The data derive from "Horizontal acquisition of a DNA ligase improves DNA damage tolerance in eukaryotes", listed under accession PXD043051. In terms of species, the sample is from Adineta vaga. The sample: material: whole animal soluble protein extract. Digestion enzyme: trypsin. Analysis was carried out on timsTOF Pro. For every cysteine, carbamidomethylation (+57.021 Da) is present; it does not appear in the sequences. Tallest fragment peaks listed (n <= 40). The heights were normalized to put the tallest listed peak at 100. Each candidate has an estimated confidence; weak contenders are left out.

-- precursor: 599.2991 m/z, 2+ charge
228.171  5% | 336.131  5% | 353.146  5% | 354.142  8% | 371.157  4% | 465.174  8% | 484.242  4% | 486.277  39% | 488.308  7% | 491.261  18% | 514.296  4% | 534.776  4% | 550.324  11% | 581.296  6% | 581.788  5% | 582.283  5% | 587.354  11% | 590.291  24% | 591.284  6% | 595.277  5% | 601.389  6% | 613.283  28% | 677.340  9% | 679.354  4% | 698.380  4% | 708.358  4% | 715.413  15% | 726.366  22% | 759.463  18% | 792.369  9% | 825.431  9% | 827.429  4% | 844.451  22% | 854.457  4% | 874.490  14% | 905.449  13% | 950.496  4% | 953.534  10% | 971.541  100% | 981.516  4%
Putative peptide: ESHEQIDALR
How sure: secure
Other candidates: none found
Formula: C49H80N16O19
Precursor mass error: +4.2 ppm
Bond coverage: 5 of 9
Neutral mass: 1196.584 Da
Order not fixed by the main ion series: I6-R10
Fragment assignments:
228.171  5% n/a | 336.131  5% b3-18 | 353.146  5% n/a | 354.142  8% b3 | 371.157  4% n/a | 465.174  8% b4-18 | 484.242  4% n/a | 486.277  39% n/a | 488.308  7% n/a | 491.261  18% y8(2+) | 514.296  4% n/a | 534.776  4% y9(2+) | 550.324  11% n/a | 581.296  6% n/a | 581.788  5% n/a | 582.283  5% n/a | 587.354  11% y5 | 590.291  24% prec-18(2+) | 591.284  6% n/a | 595.277  5% n/a | 601.389  6% n/a | 613.283  28% n/a | 677.340  9% n/a | 679.354  4% n/a | 698.380  4% y6-17 | 708.358  4% n/a | 715.413  15% y6 | 726.366  22% n/a | 759.463  18% n/a | 792.369  9% n/a | 825.431  9% n/a | 827.429  4% y7-17 | 844.451  22% y7 | 854.457  4% n/a | 874.490  14% n/a | 905.449  13% n/a | 950.496  4% n/a | 953.534  10% n/a | 971.541  100% n/a | 981.516  4% y8